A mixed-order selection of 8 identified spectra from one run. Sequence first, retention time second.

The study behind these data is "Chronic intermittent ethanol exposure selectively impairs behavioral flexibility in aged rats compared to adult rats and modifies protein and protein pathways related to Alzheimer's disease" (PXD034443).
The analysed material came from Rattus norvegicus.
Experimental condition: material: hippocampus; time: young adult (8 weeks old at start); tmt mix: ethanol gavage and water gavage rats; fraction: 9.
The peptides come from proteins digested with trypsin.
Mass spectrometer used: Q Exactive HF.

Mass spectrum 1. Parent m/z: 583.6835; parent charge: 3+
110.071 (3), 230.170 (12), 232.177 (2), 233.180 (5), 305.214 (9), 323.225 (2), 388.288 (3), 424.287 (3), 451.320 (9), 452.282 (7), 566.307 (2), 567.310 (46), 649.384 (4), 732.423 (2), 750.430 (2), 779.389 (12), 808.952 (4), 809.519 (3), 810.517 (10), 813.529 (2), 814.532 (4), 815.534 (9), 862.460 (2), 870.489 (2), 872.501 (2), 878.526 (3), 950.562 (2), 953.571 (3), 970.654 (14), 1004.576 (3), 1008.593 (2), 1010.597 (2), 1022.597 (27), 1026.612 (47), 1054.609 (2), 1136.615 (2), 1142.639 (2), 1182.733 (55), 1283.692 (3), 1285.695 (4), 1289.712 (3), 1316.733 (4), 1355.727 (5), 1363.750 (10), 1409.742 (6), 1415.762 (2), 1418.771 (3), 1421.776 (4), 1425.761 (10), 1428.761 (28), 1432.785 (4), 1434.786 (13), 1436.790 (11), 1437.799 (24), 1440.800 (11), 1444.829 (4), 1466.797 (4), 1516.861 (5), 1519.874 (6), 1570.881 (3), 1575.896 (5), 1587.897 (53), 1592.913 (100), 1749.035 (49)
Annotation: 451.320 (y1 +K(+304.21)), 970.654 (y3 +SK(+304.21)), 1182.733 (y5 +PD), 649.384 (y6 2+ +D), 452.282 (b1 +(+304.21)-F), 567.310 (b2 +D), 779.389 (b4 +PD), 424.287 (a1), 1749.035 (precursor), 732.423 (internal PDSK(+304.21)), 305.214 (whole tag)
Putative peptide: (+304.21)-FDPDSK(+304.21)K(+304.21), very likely
Elution time: 51.1 minutes

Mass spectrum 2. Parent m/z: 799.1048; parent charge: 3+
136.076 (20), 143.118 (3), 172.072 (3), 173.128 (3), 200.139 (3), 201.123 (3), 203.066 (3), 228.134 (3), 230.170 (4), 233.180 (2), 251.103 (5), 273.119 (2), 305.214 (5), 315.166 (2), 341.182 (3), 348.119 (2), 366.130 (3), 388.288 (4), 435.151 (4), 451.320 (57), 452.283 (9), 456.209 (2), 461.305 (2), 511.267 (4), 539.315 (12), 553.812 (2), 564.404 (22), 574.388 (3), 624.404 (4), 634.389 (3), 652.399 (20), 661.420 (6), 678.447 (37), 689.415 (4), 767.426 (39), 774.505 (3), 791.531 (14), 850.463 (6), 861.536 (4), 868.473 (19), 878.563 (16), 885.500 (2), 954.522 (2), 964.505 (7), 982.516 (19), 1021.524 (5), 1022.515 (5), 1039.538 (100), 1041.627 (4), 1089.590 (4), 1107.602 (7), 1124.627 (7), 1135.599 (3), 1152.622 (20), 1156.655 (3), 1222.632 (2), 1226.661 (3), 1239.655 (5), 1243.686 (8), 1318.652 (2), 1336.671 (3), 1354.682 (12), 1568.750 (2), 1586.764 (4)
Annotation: 451.320 (y1 +K(+304.21)), 564.404 (y2 +I), 678.447 (y3 +N), 791.531 (y4 +L), 878.563 (y5 +S), 1041.627 (y6 +Y), 1156.655 (y7 +D), 1243.686 (y8 +S), 452.283 (b1 +(+304.21)-F), 539.315 (b2 +S), 652.399 (b3 +I), 767.426 (b4 +D), 868.473 (b5 +T), 982.516 (b6 +N), 1039.538 (b7 +G), 1152.622 (b8 +I), 1239.655 (b9 +S), 1354.682 (b10 +D), 661.420 (y3-NH3), 774.505 (y4-NH3), 861.536 (y5-NH3), 1226.661 (y8-NH3), 634.389 (b3-H2O), 850.463 (b5-H2O), 964.505 (b6-H2O), 1021.524 (b7-H2O), 1022.515 (b7-NH3), 1135.599 (b8-NH3), 1222.632 (b9-NH3), 1336.671 (b10-H2O), 1586.764 (b12-H2O), 624.404 (a3), 954.522 (a6), 1124.627 (a8), 172.072 (internal NG), 173.128 (internal SI-CO), 200.139 (internal LN-CO), 201.123 (internal SI), 203.066 (internal SD), 228.134 (internal LN), 251.103 (internal YS), 273.119 (internal TNG), 315.166 (internal SLN), 348.119 (internal SDY-H2O), 366.130 (internal SDY), 136.076 (immonium Y), 305.214 (whole tag)
Putative peptide: (+304.21)-FSIDTNGISDYSLNIK(+304.21), near certain
Elution time: 98.4 minutes

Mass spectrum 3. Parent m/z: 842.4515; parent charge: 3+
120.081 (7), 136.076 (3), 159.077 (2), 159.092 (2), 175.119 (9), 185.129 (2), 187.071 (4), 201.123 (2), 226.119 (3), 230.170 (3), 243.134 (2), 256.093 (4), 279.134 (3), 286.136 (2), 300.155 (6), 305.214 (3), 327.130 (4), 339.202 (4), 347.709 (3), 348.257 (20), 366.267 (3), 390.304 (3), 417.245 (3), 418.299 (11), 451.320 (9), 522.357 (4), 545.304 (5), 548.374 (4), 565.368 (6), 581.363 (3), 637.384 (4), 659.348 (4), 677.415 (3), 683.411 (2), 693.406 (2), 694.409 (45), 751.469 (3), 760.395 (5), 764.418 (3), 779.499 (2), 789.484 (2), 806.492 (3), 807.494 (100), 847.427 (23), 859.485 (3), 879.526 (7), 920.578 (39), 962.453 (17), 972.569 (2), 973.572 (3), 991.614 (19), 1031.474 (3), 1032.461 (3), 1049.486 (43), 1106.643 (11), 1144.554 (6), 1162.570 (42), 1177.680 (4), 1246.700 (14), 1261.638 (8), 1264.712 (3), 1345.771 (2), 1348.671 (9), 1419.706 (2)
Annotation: 175.119 (y1 +R), 417.245 (y3 +LE), 545.304 (y5 +GA), 659.348 (y6 +N), 760.395 (y7 +T), 847.427 (y8 +S), 962.453 (y9 +D), 1049.486 (y10 +S), 1162.570 (y11 +I), 1261.638 (y12 +V), 1348.671 (y13 +S), 1419.706 (y14 +A), 418.299 (b1 +(+304.21)-I), 565.368 (b2 +F), 694.409 (b3 +E), 807.494 (b4 +L), 920.578 (b5 +L), 991.614 (b6 +A), 1106.643 (b7 +D), 1177.680 (b8 +A), 1264.712 (b9 +S), 1031.474 (y10-H2O), 1032.461 (y10-NH3), 1144.554 (y11-H2O), 789.484 (b4-H2O), 1246.700 (b9-H2O), 1345.771 (b10-H2O), 390.304 (a1), 779.499 (a4), 159.077 (internal AS), 185.129 (internal LA), 187.071 (internal AD), 201.123 (internal IS), 243.134 (internal EL), 300.155 (internal LAD), 120.081 (immonium F), 305.214 (whole tag)
Putative peptide: (+304.21)-IFELLADASVISDSTNGALER, near certain
Elution time: 107.2 minutes

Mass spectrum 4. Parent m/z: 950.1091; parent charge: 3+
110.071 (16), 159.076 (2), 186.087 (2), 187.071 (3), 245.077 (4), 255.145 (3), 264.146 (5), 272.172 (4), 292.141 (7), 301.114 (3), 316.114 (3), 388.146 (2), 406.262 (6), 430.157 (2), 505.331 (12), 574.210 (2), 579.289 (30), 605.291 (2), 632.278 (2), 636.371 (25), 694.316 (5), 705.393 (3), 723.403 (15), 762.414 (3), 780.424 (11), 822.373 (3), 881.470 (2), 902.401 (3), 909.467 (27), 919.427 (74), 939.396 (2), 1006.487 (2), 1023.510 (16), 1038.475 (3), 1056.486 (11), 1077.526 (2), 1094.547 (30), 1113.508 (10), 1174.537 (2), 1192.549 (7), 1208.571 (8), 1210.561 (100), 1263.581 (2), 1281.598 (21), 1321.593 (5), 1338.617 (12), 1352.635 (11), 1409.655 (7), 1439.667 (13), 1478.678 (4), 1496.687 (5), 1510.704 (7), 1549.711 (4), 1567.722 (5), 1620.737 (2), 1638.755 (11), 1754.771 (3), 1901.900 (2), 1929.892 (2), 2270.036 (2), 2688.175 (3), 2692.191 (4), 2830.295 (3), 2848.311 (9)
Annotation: 272.172 (y2 +PR), 579.289 (y5 +GSY), 694.316 (y6 +D), 822.373 (y7 +Q), 919.427 (y8 +P), 1056.486 (y9 +H), 1113.508 (y10 +G), 1210.561 (y11 +P), 1281.598 (y12 +A), 1352.635 (y13 +A), 1439.667 (y14 +S), 1510.704 (y15 +A), 1754.771 (y17 +DE), 406.262 (b1 +(+304.21)-T), 505.331 (b2 +V), 636.371 (b3 +M), 723.403 (b4 +S), 780.424 (b5 +G), 909.467 (b6 +E), 1023.510 (b7 +N), 1094.547 (b8 +A), 1338.617 (b10 +DE), 1409.655 (b11 +A), 1496.687 (b12 +S), 1567.722 (b13 +A), 1638.755 (b14 +A), 1929.892 (b17 +PGH), 2270.036 (b20 +PQD), 255.145 (y2-NH3), 902.401 (y8-NH3), 1038.475 (y9-H2O), 1263.581 (y12-H2O), 705.393 (b4-H2O), 762.414 (b5-H2O), 1006.487 (b7-NH3), 1077.526 (b8-NH3), 1192.549 (b9-NH3), 1321.593 (b10-NH3), 1478.678 (b12-H2O), 1549.711 (b13-H2O), 1620.737 (b14-H2O), 881.470 (a6), 1901.900 (a17), 2848.311 (precursor), 159.076 (internal AS), 186.087 (internal NA), 187.071 (internal GE), 245.077 (internal DE), 292.141 (internal PGH), 301.114 (internal GEN), 316.114 (internal ADE), 388.146 (internal SGEN), 430.157 (internal ENAD), 632.278 (internal PGHPQD), 110.071 (immonium H)
Putative peptide: (+304.21)-TVMSGENADEASAAPGHPQDGSYPR, near certain
Elution time: 44.9 minutes

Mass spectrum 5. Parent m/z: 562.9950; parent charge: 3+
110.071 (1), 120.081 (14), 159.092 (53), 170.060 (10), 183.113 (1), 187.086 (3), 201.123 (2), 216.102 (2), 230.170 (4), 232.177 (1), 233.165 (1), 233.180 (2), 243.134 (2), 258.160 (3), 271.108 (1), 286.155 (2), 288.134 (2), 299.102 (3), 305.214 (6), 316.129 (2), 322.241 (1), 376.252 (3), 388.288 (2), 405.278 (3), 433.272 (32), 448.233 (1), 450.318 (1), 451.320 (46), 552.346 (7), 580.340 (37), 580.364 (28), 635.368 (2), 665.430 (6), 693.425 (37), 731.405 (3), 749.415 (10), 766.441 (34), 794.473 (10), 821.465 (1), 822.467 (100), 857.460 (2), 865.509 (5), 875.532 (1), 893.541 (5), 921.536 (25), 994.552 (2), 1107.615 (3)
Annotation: 451.320 (y1 +K(+304.21)), 580.364 (y2 +E), 766.441 (y3 +W), 865.509 (y4 +V), 994.552 (y5 +E), 433.272 (b1 +(+304.21)-Q), 580.340 (b2 +F), 693.425 (b3 +L), 822.467 (b4 +E), 921.536 (b5 +V), 1107.615 (b6 +W), 749.415 (y3-NH3), 405.278 (a1), 552.346 (a2), 665.430 (a3), 794.473 (a4), 893.541 (a5), 243.134 (internal LE), 258.160 (internal VW-CO), 286.155 (internal VW), 288.134 (internal WE-CO), 316.129 (internal WE), 120.081 (immonium F), 159.092 (immonium W), 305.214 (whole tag)
Putative peptide: (+304.21)-QFLEVWEK(+304.21), near certain
Elution time: 91.9 minutes

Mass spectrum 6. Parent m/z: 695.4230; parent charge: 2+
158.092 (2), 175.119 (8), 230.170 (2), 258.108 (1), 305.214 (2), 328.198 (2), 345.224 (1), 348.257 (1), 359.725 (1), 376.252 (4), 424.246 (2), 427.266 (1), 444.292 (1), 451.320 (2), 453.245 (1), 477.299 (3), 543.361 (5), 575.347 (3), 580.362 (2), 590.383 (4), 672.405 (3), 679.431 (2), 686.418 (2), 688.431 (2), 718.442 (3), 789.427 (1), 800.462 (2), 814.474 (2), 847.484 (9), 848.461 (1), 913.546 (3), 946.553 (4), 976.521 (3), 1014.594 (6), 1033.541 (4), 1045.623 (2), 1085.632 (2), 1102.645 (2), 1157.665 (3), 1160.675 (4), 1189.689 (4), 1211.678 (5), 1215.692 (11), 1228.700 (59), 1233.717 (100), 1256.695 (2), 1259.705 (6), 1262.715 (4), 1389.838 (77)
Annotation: 175.119 (y1 +R), 345.224 (y3 +GL), 444.292 (y4 +V), 543.361 (y5 +V), 672.405 (y6 +E), 800.462 (y7 +Q), 913.546 (y8 +L), 1014.594 (y9 +T), 376.252 (b1 +(+304.21)-A), 477.299 (b2 +T), 590.383 (b3 +L), 718.442 (b4 +Q), 847.484 (b5 +E), 946.553 (b6 +V), 1045.623 (b7 +V), 1102.645 (b8 +G), 158.092 (y1-NH3), 328.198 (y3-NH3), 427.266 (y4-NH3), 348.257 (a1), 686.418 (precursor-H2O 2+), 1389.838 (precursor), 305.214 (whole tag)
Putative peptide: (+304.21)-ATLQEVVGLR, near certain
Elution time: 79.3 minutes

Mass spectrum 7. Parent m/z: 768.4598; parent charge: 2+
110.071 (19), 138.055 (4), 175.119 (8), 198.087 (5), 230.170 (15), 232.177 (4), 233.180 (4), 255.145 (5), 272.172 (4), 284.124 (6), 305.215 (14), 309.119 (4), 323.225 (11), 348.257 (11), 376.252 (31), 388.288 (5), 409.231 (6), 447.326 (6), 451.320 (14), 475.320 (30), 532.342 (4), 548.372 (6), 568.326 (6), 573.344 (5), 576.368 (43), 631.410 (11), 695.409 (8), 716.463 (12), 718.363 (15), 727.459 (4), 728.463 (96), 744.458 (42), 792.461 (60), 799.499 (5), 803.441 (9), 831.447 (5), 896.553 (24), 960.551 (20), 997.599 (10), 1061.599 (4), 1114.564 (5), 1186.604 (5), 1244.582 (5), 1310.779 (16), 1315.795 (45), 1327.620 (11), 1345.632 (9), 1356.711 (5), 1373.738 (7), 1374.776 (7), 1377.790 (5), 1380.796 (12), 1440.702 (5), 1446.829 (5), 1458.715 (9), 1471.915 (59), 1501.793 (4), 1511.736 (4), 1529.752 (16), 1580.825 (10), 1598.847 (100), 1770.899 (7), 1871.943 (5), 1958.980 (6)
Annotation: 451.320 (y1 +K(+304.21)), 695.409 (y3 +PM(+15.99)), 792.461 (y4 +P), 960.551 (y6 +PA), 1061.599 (y7 +T), 376.252 (b1 +(+304.21)-A), 475.320 (b2 +V), 576.368 (b3 +T), 744.458 (b5 +PA), 631.410 (y3-CH4SO), 728.463 (y4-CH4SO), 799.499 (y5-CH4SO), 896.553 (y6-CH4SO), 997.599 (y7-CH4SO), 348.257 (a1), 447.326 (a2), 548.372 (a3), 716.463 (a5), 305.215 (whole tag)
Putative peptide: (+304.21)-AVTPAPPM(+15.99)K(+304.21), near certain
Elution time: 52.3 minutes

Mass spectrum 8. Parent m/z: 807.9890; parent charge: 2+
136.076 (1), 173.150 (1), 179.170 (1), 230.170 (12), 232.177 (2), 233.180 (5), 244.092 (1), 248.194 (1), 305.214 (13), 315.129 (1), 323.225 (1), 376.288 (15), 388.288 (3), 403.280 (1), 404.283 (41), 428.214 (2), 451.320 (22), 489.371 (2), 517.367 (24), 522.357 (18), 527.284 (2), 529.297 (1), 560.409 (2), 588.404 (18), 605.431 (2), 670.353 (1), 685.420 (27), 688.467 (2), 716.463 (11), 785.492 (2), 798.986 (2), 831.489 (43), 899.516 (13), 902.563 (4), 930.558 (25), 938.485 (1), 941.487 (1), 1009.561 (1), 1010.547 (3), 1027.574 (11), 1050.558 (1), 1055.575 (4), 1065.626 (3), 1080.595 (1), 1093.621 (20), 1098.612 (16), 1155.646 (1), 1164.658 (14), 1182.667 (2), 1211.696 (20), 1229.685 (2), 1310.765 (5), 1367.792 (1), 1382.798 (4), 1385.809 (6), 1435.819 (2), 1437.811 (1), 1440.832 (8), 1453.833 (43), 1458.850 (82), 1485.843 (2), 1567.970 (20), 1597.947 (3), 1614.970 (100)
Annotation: 451.320 (y1 +K(+304.21)), 522.357 (y2 +A), 685.420 (y3 +Y), 899.516 (y5 +DV), 1027.574 (y6 +Q), 1098.612 (y7 +A), 1211.696 (y8 +L), 404.283 (b1 +(+304.21)-V), 517.367 (b2 +L), 588.404 (b3 +A), 716.463 (b4 +Q), 831.489 (b5 +D), 930.558 (b6 +V), 1093.621 (b7 +Y), 1164.658 (b8 +A), 1009.561 (y6-H2O), 1010.547 (y6-NH3), 1080.595 (y7-H2O), 376.288 (a1), 489.371 (a2), 560.409 (a3), 688.467 (a4), 902.563 (a6), 1065.626 (a7), 798.986 (precursor-H2O 2+), 1614.970 (precursor), 244.092 (internal QD), 315.129 (internal AQD), 428.214 (internal LAQD), 136.076 (immonium Y), 305.214 (whole tag)
Putative peptide: (+304.21)-VLAQDVYAK(+304.21), near certain
Elution time: 71.6 minutes